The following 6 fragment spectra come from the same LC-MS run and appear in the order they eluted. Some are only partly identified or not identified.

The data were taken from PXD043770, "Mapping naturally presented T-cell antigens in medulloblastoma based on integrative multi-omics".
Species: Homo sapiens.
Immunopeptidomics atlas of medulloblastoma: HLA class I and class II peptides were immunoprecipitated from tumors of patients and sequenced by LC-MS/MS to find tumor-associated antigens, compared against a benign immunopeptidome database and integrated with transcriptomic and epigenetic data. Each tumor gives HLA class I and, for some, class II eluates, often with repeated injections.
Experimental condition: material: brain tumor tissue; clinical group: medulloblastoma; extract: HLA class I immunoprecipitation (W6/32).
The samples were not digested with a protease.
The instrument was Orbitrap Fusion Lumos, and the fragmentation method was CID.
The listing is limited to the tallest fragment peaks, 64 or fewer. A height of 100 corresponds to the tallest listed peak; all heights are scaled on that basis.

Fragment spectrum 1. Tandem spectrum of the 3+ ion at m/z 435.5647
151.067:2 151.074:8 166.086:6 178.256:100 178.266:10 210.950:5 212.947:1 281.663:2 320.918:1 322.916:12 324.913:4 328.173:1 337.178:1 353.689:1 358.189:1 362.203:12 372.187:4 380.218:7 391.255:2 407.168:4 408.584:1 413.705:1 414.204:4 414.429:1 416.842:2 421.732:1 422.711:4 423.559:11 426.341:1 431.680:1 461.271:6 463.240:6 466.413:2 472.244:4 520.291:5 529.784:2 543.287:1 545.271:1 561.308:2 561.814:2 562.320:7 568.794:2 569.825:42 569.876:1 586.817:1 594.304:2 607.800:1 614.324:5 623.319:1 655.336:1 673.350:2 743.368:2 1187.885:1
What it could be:
1. VERSAAETVTKGG [99%]
PTMs: none; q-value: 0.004; From protein: 10 kDa heat shock protein, mitochondrial (HSPE1, P61604)
Marked peaks: 362.203 (y4); 562.320 (y6); 463.240 (b9-H2O++); 461.271 (y5); 614.324 (b6); 422.711 (b8++); 372.187 (b7++); 281.663 (y6++); 743.368 (b7); 529.784 (y11-H2O++); 594.304 (y12-H2O++); 673.350 (y7-H2O); 543.287 (b5); 413.705 (b8-H2O++); 586.817 (b11++); 337.178 (y7-H2O++)

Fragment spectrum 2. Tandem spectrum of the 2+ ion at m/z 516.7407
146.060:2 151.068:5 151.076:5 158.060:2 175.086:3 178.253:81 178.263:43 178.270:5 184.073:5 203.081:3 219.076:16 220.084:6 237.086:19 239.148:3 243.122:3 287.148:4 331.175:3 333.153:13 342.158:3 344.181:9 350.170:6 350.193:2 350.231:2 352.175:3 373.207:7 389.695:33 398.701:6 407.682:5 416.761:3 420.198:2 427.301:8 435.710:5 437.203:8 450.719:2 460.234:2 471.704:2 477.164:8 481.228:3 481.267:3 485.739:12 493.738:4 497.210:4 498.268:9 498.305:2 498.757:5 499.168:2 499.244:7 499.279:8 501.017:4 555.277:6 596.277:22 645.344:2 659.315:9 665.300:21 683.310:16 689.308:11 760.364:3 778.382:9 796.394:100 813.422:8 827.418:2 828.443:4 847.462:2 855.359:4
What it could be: no confident match

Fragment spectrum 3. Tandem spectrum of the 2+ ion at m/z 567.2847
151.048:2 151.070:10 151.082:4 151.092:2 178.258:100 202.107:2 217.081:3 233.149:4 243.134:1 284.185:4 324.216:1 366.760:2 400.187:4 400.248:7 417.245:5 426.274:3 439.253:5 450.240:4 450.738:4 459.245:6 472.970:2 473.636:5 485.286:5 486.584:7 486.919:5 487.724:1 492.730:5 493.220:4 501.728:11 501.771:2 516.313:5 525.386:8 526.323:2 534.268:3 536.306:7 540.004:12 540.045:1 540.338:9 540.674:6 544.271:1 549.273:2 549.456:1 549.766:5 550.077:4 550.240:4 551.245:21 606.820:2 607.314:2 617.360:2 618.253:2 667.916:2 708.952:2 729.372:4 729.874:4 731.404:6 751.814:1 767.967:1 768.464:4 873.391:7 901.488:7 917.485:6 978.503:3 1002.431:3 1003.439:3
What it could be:
1. SEWNTVERL [95%]
PTMs: none; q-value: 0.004; From protein: Pescadillo homolog (PES1, O00541)
Marked peaks: 459.245 (y7++); 917.485 (y7); 731.404 (y6); 516.313 (y4); 417.245 (y3); 492.730 (b8-H2O++); 450.738 (y7-H2O++ isotope); 450.240 (y7-H2O++); 493.220 (b8-NH3++); 217.081 (b2); 617.360 (y5); 618.253 (b5)

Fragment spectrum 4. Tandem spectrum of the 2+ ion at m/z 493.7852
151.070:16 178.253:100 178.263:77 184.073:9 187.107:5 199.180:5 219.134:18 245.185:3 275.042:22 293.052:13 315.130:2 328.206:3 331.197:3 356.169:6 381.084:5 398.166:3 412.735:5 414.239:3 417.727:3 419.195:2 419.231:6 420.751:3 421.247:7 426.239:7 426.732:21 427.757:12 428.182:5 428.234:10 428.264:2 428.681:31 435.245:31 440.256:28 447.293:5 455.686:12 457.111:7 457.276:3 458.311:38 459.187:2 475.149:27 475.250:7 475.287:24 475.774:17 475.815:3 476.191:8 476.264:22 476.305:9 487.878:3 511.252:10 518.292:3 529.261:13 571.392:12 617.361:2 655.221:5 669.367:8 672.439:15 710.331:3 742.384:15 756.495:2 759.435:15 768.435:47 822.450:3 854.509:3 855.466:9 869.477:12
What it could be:
1. AGGETLGRLL [90%]
PTMs: none; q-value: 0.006
Marked peaks: 458.311 (y4); 742.384 (b8); 672.439 (y6); 529.261 (b6); 571.392 (y5); 428.234 (b9++); 511.252 (b6-H2O); 855.466 (b9); 421.247 (y8-NH3++); 419.231 (b9-H2O++); 420.751 (y8-H2O++); 245.185 (y2); 398.166 (b5-H2O); 315.130 (b4)

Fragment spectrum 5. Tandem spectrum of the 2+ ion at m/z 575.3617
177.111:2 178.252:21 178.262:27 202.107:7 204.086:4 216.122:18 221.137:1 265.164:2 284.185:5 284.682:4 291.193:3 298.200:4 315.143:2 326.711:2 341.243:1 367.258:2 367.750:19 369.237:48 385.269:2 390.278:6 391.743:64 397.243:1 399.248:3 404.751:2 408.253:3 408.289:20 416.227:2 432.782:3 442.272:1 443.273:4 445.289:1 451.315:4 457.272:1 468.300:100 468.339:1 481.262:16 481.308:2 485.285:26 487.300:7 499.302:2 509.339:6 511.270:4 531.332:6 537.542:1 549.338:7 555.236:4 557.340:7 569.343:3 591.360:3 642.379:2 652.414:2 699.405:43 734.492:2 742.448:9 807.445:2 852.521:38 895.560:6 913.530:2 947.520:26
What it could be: no peptide assigned

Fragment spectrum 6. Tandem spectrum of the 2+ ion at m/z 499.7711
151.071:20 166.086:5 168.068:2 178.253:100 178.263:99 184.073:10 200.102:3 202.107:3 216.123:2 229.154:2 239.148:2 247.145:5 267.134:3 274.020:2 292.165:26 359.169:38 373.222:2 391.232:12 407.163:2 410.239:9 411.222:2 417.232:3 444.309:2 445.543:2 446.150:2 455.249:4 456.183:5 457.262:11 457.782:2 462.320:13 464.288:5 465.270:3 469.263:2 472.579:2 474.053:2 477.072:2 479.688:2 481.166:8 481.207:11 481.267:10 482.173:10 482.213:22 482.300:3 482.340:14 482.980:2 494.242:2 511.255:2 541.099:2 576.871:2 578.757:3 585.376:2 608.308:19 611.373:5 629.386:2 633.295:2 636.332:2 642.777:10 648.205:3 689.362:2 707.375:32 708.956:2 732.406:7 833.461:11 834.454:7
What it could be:
1. YKVPPFTF [85%]
2. another sequence or form [15%]
PTMs: none; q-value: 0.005; From protein: Caveolae-associated protein 1 (CAVIN1, Q6NZI2)
Marked peaks: 707.375 (y6); 292.165 (b2); 608.308 (y5); 391.232 (b3); 833.461 (b7); 732.406 (b6); 166.086 (y1); 417.232 (b7++); 267.134 (y2); 511.255 (y4); 689.362 (y6-H2O); 373.222 (b3-H2O)